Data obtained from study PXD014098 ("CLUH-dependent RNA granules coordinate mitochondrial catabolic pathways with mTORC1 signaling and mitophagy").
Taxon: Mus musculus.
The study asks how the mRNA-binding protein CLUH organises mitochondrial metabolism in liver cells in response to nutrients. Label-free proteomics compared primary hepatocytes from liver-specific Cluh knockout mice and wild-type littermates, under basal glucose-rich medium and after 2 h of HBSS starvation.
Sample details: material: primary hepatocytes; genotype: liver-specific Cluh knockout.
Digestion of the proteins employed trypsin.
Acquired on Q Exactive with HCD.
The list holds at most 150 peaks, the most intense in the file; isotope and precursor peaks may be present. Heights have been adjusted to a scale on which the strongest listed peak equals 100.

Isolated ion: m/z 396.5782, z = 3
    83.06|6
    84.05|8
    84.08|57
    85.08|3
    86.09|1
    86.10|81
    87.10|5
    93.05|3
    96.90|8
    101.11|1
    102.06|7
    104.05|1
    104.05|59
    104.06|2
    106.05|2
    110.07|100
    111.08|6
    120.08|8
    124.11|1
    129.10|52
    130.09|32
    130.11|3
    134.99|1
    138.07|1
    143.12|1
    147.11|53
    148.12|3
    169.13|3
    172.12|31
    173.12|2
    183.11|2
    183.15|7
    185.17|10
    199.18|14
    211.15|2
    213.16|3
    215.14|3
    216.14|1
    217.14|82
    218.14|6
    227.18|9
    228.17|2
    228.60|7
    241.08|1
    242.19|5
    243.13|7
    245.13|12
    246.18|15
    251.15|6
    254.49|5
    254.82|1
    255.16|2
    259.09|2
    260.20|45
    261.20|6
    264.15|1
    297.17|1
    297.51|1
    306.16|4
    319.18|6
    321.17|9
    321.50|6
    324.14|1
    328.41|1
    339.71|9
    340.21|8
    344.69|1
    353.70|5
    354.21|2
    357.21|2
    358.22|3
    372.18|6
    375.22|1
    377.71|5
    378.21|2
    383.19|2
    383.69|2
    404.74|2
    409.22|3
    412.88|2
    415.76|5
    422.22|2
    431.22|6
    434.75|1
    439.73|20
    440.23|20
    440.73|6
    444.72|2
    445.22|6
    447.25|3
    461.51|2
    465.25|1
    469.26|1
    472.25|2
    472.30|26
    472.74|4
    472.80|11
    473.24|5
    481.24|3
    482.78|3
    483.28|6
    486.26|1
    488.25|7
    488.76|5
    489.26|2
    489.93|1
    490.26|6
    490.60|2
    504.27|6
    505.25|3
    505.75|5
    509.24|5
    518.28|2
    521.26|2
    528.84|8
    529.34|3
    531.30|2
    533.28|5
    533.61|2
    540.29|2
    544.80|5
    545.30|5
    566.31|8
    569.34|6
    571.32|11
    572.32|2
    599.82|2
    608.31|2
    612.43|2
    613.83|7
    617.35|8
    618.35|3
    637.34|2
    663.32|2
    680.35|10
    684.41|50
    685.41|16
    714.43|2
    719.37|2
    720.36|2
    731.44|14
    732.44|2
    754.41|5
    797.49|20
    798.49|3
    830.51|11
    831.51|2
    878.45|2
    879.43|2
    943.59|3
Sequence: MILVVRTDLK [near certain]
Formula: C53H98N14O14S
Error: +1.7 ppm
Explained intensity: 46%
Cleavages seen: 7 of 9
Organism: Mus musculus
Precursor neutral mass: 1186.713 Da
Residues whose order the peaks leave open: V5-T7
Peak assignments: 84.08 K-NH3 immonium, 85.08 K-NH3 immonium M+1, 86.10 L/I immonium, 87.10 L/I immonium M+1, 101.11 K immonium, 104.05 M immonium, 129.10 y1-H2O, 130.09 y1-NH3, 130.11 y1-H2O M+1, 147.11 y1, 148.12 y1 M+1, 217.14 a2, 218.14 a2 M+1, 242.19 y2-H2O, 245.13 b2, 260.20 y2, 261.20 y2 M+1, 357.21 y3-H2O, 358.22 b3, 375.22 y3, 415.76 y7^2, 472.30 y8^2, 472.80 y8^2 M+1, 528.84 y9^2, 529.34 y9^2 M+1, 731.44 y6, 732.44 y6 M+1, 830.51 y7, 831.51 y7 M+1, 943.59 y8